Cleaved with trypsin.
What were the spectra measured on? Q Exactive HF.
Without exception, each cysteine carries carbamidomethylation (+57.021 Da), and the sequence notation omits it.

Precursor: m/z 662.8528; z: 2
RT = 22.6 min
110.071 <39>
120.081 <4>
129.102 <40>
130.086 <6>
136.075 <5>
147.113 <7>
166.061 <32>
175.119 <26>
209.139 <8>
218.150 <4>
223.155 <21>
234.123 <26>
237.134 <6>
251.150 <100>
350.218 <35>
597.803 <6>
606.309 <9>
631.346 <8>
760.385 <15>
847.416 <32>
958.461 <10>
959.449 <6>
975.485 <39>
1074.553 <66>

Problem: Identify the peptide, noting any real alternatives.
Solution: LHVQSEGGTIQR, confident, 99%

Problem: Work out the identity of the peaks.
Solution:
mz,ion
175.119,y1
631.346,y6
975.485,y9
1074.553,y10
606.309,y11++
251.150,b2
350.218,b3
958.461,y9-NH3
223.155,a2
209.139,int HV-CO
237.134,int HV
110.071,imm(H)